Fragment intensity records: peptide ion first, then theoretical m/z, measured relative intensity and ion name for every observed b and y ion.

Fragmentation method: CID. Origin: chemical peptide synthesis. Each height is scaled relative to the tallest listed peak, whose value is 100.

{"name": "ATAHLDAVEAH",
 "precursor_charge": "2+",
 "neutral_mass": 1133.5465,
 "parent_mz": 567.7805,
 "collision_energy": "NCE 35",
 "peaks": {"227.114": [19, "y2"], "244.129": [3, "b3"], "321.148": [4, "y6^2"], "340.672": [2, "b7^2"], "356.156": [11, "y3"], "381.188": [21, "b4"], "390.206": [2, "b8^2"], "446.220": [100, "y8^2"], "454.727": [6, "b9^2"], "455.225": [9, "y4"], "481.738": [75, "y9^2"], "490.246": [15, "b10^2"], "494.272": [38, "b5"], "526.262": [28, "y5"], "532.262": [9, "y10^2"], "609.299": [24, "b6"], "641.289": [49, "y6"], "680.336": [10, "b7"], "754.373": [52, "y7"], "779.405": [22, "b8"], "891.432": [15, "y8"], "908.447": [47, "b9"], "962.469": [16, "y9"], "979.484": [63, "b10"]}}

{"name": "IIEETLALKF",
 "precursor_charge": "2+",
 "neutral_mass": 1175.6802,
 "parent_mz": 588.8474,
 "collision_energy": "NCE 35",
 "peaks": {"166.086": [3, "y1"], "227.175": [15, "b2"], "294.181": [34, "y2"], "356.218": [3, "b3"], "407.265": [7, "y3"], "475.763": [6, "y8^2"], "478.302": [11, "y4"], "485.261": [5, "b4"], "506.308": [100, "b9^2"], "532.305": [6, "y9^2"], "692.434": [3, "y6"], "699.392": [11, "b6"], "770.429": [18, "b7"], "821.477": [8, "y7"], "883.513": [82, "b8"], "950.519": [44, "y8"], "1011.608": [48, "b9"], "1063.603": [2, "y9"]}}

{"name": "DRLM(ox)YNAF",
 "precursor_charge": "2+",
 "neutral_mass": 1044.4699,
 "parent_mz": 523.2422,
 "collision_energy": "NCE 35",
 "peaks": {"166.086": [23, "y1"], "237.123": [10, "y2"], "272.135": [5, "b2"], "351.166": [10, "y3"], "385.219": [5, "b3"], "405.184": [5, "b6^2"], "440.703": [69, "b7^2"], "465.729": [5, "y7^2"], "514.230": [58, "y4"], "532.255": [26, "b4"], "661.265": [6, "y5"], "695.318": [11, "b5"], "774.349": [4, "y6"], "809.361": [28, "b6"], "880.398": [100, "b7"]}}

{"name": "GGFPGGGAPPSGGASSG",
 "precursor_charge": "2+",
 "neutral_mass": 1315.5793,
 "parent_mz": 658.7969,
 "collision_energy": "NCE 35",
 "peaks": {"262.119": [6, "b3"], "416.193": [2, "b5"], "435.183": [2, "y6"], "473.214": [3, "b6"], "530.236": [5, "b7"], "601.273": [85, "b8"], "619.268": [2, "y8"], "698.326": [3, "b9"], "716.321": [100, "y9"], "787.358": [4, "y10"], "844.380": [3, "y11"], "882.410": [3, "b11"], "901.401": [4, "y12"], "958.422": [3, "y13"], "1055.475": [38, "y14"], "1067.490": [4, "b14"], "1154.522": [2, "b15"]}}

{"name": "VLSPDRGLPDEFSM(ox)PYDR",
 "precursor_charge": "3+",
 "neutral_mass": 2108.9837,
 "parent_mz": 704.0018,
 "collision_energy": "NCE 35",
 "peaks": {"213.160": [3, "b2"], "275.635": [1, "y4^2"], "300.192": [4, "b3"], "349.152": [1, "y5^2"], "392.668": [2, "y6^2"], "419.743": [2, "b8^2"], "466.203": [4, "y7^2"], "550.262": [23, "y4"], "590.304": [3, "b11^2"], "636.764": [20, "y10^2"], "663.838": [8, "b12^2"], "668.373": [2, "b6"], "693.306": [2, "y11^2"], "697.297": [5, "y5"], "780.872": [14, "b14^2"], "784.329": [7, "y6"], "799.867": [3, "y13^2"], "838.478": [9, "b8"], "857.380": [9, "y14^2"], "905.907": [38, "y15^2"], "931.398": [3, "y7"], "949.423": [100, "y16^2"], "968.443": [3, "b17^2"], "1005.965": [3, "y17^2"], "1060.440": [1, "y8"], "1179.600": [1, "b11"], "1272.520": [1, "y10"]}}

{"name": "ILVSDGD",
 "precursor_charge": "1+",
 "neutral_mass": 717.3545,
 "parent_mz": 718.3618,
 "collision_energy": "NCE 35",
 "peaks": {"227.175": [20, "b2"], "306.093": [8, "y3"], "326.244": [25, "b3"], "393.125": [55, "y4"], "413.276": [19, "b4"], "492.194": [100, "y5"], "528.303": [77, "b5"], "585.324": [32, "b6"], "605.278": [9, "y6"]}}

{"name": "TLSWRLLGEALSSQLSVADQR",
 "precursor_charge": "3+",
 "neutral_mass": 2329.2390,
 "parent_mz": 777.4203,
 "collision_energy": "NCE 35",
 "peaks": {"303.178": [30, "y2"], "418.204": [23, "y3"], "435.763": [1, "b7^2"], "458.746": [3, "y8^2"], "464.274": [1, "b8^2"], "488.250": [1, "b4"], "489.242": [63, "y4"], "502.262": [5, "y9^2"], "528.795": [4, "b9^2"], "545.778": [3, "y10^2"], "564.314": [9, "b10^2"], "588.310": [26, "y5"], "602.320": [6, "y11^2"], "620.856": [9, "b11^2"], "644.352": [3, "b5"], "664.372": [22, "b12^2"], "675.342": [82, "y6"], "702.360": [13, "y13^2"], "707.888": [6, "b13^2"], "730.871": [6, "y14^2"], "757.436": [10, "b6"], "771.917": [4, "b14^2"], "787.413": [1, "y15^2"], "788.426": [37, "y7"], "828.459": [100, "b15^2"], "870.520": [13, "b7"], "871.975": [22, "b16^2"], "916.485": [8, "y8"], "921.510": [57, "b17^2"], "927.541": [2, "b8"], "957.028": [60, "b18^2"], "1003.517": [14, "y9"], "1015.045": [22, "y18^2"], "1056.584": [8, "b9"], "1058.561": [5, "y19^2"], "1078.571": [12, "b20^2"], "1090.549": [12, "y10"], "1115.103": [2, "y20^2"], "1127.621": [9, "b10"], "1203.633": [2, "y11"], "1240.705": [11, "b11"], "1327.737": [4, "b12"], "1414.769": [2, "b13"], "1542.828": [2, "b14"]}}

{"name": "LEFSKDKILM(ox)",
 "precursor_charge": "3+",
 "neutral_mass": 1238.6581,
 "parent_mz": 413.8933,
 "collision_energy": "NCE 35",
 "peaks": {"166.053": [14, "y1"], "243.134": [27, "b2"], "260.662": [2, "y4^2"], "279.137": [5, "y2"], "303.168": [4, "b5^2"], "318.175": [1, "y5^2"], "360.682": [3, "b6^2"], "382.223": [10, "y6^2"], "390.202": [5, "b3"], "392.221": [56, "y3"], "425.739": [6, "y7^2"], "477.234": [2, "b4"], "481.271": [4, "b8^2"], "499.273": [100, "y8^2"], "520.316": [3, "y4"], "537.813": [9, "b9^2"], "563.794": [48, "y9^2"], "605.329": [1, "b5"], "635.343": [4, "y5"], "961.535": [1, "b8"]}}